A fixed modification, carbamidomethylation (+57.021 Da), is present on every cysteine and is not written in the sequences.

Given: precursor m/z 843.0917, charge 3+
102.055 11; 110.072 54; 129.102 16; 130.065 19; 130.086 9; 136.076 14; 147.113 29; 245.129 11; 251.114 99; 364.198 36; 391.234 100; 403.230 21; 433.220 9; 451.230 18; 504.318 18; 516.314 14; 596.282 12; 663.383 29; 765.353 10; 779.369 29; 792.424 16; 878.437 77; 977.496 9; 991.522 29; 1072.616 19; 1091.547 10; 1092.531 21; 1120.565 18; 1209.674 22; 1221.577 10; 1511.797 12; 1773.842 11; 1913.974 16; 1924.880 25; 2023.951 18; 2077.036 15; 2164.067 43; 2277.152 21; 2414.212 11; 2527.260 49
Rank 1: (ac)-AHLSYSDSISSQHGQGVQVLPFK
Reliability: 50%
Alternatives: (ac)-AHLSYSDSLSSQHGQGVQVLPFK [50%]
Leucine and isoleucine cannot be told apart here.
Measured neutral mass: 2526.253 Da
Explained peaks (first sequence): y3 391.234, b2 251.114, imm. H 110.072, prec 2527.260, y20 2164.067, b3 364.198, y1 147.113, b18 1924.880, y11 1209.674, y21 2277.152, y10 1072.616, y4 504.318, b19 2023.951, b4 451.230, y1-H2O 129.102, y18 1913.974, y19 2077.036, imm. Y 136.076, y14 1511.797, b5-H2O 596.282, y22 2414.212, int PF 245.129, y1-NH3 130.086, b4-H2O 433.220

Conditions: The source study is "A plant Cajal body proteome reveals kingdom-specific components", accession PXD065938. The sample analysed here came from Nicotiana benthamiana. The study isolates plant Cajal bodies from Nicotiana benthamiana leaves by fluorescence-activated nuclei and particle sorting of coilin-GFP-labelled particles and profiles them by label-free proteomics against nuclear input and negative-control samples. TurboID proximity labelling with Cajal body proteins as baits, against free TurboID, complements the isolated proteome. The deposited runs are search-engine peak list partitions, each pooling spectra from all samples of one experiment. Sample conditions: material: leaf; extract: streptavidin-enriched biotinylated proteins; treatment: biotin labelling; method: Q Exactive HF, top7; pooled peak list. The sample was digested using trypsin. These are deconvoluted peaks, so an ion of higher charge, the precursor included, can appear at its 1+ m/z.